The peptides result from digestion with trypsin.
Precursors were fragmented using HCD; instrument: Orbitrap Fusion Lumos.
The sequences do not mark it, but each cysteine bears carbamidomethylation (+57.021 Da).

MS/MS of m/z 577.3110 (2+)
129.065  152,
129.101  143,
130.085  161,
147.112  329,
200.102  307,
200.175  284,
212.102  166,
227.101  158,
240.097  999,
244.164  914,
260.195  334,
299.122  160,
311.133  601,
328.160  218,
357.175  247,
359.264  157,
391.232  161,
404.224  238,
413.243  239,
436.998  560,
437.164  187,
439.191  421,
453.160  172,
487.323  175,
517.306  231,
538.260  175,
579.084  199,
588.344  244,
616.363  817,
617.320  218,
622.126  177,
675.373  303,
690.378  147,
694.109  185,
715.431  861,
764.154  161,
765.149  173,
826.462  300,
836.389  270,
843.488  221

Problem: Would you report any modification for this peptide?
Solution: Yes. To be listed: cyclisation to pyroglutamate on the N-terminus.

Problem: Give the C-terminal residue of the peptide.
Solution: K = lysine.

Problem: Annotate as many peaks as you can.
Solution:
147.112,y1
260.195,y2
359.264,y3
487.323,y4
616.363,y5
715.431,y6
843.488,y7
240.097,b2
311.133,b3
439.191,b4
538.260,b5
129.101,y1-H2O
130.085,y1-NH3
826.462,y7-NH3
413.243,y7-H2O²⁺
212.102,a2
200.102,int QA
328.160,int QAQ
357.175,int QVE

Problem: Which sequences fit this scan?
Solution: (pyro)-QQAQVEQVLK
Match probability: 0.99
Other contenders: none in contention

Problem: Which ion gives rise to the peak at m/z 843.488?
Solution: At m/z 843.488 the ion is y7, which denotes the last 7 residues (QVEQVLK), charge 1+.

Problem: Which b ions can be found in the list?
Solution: b2, b3, b4 and b5.